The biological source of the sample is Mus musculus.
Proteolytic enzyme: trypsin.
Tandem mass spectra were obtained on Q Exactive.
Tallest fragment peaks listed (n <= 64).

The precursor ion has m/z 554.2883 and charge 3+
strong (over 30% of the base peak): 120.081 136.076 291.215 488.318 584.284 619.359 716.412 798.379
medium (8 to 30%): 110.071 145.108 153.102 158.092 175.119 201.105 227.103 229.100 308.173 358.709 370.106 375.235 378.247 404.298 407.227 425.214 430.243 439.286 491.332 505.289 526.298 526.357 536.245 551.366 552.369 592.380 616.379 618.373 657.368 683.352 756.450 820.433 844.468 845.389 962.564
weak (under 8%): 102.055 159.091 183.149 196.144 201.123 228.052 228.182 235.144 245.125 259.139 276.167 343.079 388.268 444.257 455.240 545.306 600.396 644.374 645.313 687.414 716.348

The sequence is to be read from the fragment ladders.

The precursor m/z of 554.2883 at charge 3+ translates to a neutral mass of 1659.843 Da.

y ions, from the C-terminus, starting at water plus a proton (19.018):
y1 175.119: +156.101 = R
y2 276.167: +101.048 = T
y3 375.235: +99.068 = V
y4 488.318: +113.083 = L/I
y5 619.359: +131.041 = M
y6 716.412: +97.053 = P
The whole peptide (MH+) lies 944.44 above the last y ion, matching an unresolved gap

b ions in order from the N-terminus, measured from a proton (1.007):
b1 308.173: +307.166 = Y with the terminal +144.10
b2 455.240: +147.067 = F
b3 584.284: +129.044 = E
b4 683.352: +99.068 = V
b5 798.379: +115.027 = D

Joining the ladders at b 798.379 and y 716.412: 147.07 = F

Match: [iTRAQ4plex]-YFEVDFPMIVTR, calculated mass 1659.845 Da. Caveat: nothing in these steps tells L from I.

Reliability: 0.99
Peak identities:
| m/z | ion |
|---|---|
| 102.055 | Imm-E |
| 120.081 | Imm-F |
| 136.076 | Imm-Y |
| 145.108 | intact tag |
| 158.092 | y1-NH3 |
| 175.119 | y1 |
| 201.105 | internal PM-CO |
| 201.123 | internal VT |
| 229.100 | internal PM |
| 259.139 | y2-NH3 |
| 276.167 | y2 |
| 308.173 | b1 |
| 358.709 | y6++ |
| 375.235 | y3 |
| 455.240 | b2 |
| 488.318 | y4 |
| 584.284 | b3 |
| 619.359 | y5 |
| 683.352 | b4 |
| 716.412 | y6 |
| 798.379 | b5 |